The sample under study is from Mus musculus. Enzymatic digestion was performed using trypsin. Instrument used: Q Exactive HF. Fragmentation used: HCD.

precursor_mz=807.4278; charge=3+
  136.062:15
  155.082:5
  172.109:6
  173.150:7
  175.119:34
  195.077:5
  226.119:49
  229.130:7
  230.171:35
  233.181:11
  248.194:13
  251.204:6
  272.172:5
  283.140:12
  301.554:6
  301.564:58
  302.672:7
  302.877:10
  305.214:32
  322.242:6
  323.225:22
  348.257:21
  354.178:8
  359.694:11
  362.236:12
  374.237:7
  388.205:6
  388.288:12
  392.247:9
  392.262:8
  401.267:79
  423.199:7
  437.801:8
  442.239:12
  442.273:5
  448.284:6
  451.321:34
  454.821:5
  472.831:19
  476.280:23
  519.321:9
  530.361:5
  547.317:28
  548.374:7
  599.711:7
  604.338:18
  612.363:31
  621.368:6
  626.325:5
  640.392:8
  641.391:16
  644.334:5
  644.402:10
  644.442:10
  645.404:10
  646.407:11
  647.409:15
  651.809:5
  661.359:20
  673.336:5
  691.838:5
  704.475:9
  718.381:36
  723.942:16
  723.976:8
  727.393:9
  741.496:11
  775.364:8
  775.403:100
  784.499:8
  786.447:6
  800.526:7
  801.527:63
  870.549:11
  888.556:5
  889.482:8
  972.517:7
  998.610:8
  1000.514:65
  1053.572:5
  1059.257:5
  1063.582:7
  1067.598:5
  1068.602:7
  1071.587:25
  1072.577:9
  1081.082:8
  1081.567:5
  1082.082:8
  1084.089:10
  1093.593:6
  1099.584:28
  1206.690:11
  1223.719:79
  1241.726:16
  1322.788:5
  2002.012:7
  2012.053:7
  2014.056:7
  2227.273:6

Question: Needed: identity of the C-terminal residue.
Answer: That is arginine (R).

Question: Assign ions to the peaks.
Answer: b_7+ = 775.403 | y_4++ = 401.267 | y_8-H3PO4+ = 1223.719 | b_9+ = 1000.514 | y_4+ = 801.527 | internal-PQ = 226.119 | b_6+ = 718.381 | y_1+ = 175.119 | whole tag = 305.214 | y_8-H3PO4++ = 612.363 | b_10+ = 1099.584 | b_3+ = 547.317 | a_10+ = 1071.587 | b_2+ = 476.280 | b_5+ = 661.359 | b_4+ = 604.338 | b_1+ = 362.236 | internal-GPQ = 283.140 | y_5-H3PO4+ = 870.549 | a_3+ = 519.321 | y_3+ = 704.475 | y_4-NH3+ = 784.499 | y_6-H3PO4+ = 998.610 | internal-PQQ = 354.178 | a_9+ = 972.517 | a_2+ = 448.284 | internal-PK(tmtpro) = 530.361 | y_9-H3PO4+ = 1322.788 | b_10-H2O+ = 1081.567 | b_5-NH3+ = 644.334 | internal-GP = 155.082

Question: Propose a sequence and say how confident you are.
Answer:
1. (tmtpro)-GNAGGGGPQVPQQS(ph)PPK(tmtpro)R	0.99

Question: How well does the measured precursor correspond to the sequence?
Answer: The m/z should be 807.4279 in theory, so the error is -0.1 ppm.

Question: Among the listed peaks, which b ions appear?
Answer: b1, b2, b3, b4, b5, b6, b7, b9 and b10.

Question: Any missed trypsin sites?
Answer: The missed-cleavage count is 1, with no cut after K17.